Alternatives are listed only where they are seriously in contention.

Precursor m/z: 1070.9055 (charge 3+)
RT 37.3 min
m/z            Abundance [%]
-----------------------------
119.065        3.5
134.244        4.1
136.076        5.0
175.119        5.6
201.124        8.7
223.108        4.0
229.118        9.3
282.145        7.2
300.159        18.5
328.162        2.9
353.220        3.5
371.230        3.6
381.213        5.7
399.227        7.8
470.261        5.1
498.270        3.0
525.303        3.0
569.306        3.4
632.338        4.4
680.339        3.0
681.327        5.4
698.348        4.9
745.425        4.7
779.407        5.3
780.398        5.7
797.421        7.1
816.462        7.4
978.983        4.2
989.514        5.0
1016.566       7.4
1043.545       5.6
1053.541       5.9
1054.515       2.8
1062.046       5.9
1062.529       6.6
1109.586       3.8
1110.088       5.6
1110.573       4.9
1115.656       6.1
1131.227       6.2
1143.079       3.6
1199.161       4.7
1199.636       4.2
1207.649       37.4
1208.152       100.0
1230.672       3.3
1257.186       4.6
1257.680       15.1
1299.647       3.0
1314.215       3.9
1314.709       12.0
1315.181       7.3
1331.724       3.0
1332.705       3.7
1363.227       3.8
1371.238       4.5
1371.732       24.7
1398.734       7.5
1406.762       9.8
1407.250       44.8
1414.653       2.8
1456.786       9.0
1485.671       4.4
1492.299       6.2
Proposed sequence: EVAVANNVPVIQSSDKDLTDVSIAIEEAKR
Confidence: confident
Molecular formula: C137H232N38O50 | Theoretical neutral mass: 3209.6780 Da | Intensity explained: 60% | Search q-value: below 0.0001 | From protein: Pyruvate carboxylase (Celly_0558, F0RAK0) | Protein positions: 123-152 | Species: Cellulophaga lytica | Stretches of unproven order: E1-V2, P9-V10, I11-L18, S22-I23, E26-K29
Labelled peaks: y1 at 175.119, a2 at 201.124, b2 at 229.118, b3-H2O at 282.145, b3 at 300.159, int NNV at 328.162, a4 at 371.230, b4-H2O at 381.213, b4 at 399.227, b5 at 470.261, int PVIQS at 525.303, y5 at 632.338, b7-H2O at 680.339, b7-NH3 at 681.327, b7 at 698.348, y6 at 745.425, b8-H2O at 779.407, b8-NH3 at 780.398, b8 at 797.421, y7 at 816.462, y9 at 1016.566, y20^2 at 1109.586, y20^2 iso1 at 1110.088, y10 at 1115.656, y22^2 at 1207.649, y22^2 iso1 at 1208.152, y11 at 1230.672, y23^2 at 1257.186, y24^2 at 1314.215, y12-NH3 at 1314.709, y12 at 1331.724, y25^2 at 1371.238, y26^2 at 1406.762

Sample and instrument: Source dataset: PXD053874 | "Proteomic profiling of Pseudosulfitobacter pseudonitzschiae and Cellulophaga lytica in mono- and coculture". The study covers Cellulophaga lytica and Pseudosulfitobacter pseudonitzschiae. Sample conditions: material: cells from agar colonies; medium: RMAR agar (1.2% agar). Proteins were proteolysed with trypsin. Data were collected with HCD fragmentation on Orbitrap Exploris 480.